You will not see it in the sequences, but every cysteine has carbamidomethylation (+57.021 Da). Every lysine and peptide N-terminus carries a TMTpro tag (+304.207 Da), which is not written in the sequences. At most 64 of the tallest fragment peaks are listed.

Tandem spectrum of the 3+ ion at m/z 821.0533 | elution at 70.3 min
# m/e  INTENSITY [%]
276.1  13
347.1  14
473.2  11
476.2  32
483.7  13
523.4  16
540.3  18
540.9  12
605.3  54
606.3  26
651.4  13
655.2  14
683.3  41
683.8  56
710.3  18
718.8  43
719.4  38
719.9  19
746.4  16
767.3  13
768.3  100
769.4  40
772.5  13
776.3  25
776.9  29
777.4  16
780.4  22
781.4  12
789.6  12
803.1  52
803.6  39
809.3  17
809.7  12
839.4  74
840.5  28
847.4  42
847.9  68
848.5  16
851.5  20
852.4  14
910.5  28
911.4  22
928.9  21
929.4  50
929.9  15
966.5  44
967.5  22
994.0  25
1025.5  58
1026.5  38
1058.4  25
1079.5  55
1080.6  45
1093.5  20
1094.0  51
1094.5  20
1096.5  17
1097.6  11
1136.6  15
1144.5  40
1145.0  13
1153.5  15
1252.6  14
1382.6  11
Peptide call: FAQEADLGDGGADAAYEEATR, 99%
PTMs: only the fixed ones | Calculated monoisotopic mass: 2460.1366 Da | Precursor mass error: +0.6 ppm | Matched intensity: 62% | Bond coverage: 17 of 20 | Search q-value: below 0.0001 | Source protein: 3-oxoacyl-[acyl-carrier protein] reductase (KY5_0757c, A0A291Q2R5) | Position in protein: 192-212 | Organism: Streptomyces formicae | Neutral mass: 2460.138 Da | Residues the ladder does not order: F1-A2, D9-G10, T20-R21
Ion assignments:
mz,ion
276.1,y2
347.1,y3
476.2,y4
523.4,b2
605.3,y5
606.3,y5 M+1
651.4,b3
683.3,b11 2+
718.8,b12 2+
768.3,y6
769.4,y6 M+1
776.3,b13 2+
780.4,b4
781.4,b4 M+1
803.1,b14-H2O 2+
839.4,y7
840.5,y7 M+1
847.4,b15 2+
851.5,b5
852.4,b5 M+1
910.5,y8
928.9,b16 2+
966.5,b6
967.5,b6 M+1
1025.5,y9
1026.5,y9 M+1
1079.5,b7
1080.6,b7 M+1
1094.0,b19 2+
1096.5,y10
1097.6,y10 M+1
1136.6,b8
1153.5,y11
1382.6,y14

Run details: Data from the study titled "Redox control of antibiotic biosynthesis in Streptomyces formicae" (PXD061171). Sample origin: Streptomyces formicae. Experimental condition: material: whole-cell biomass; medium: SFM agar; time: 5 days growth. Enzymatic digestion was performed using trypsin. Run on Orbitrap Eclipse, fragmented with CID. MS2 resolution: low (0.5 m/z tolerance).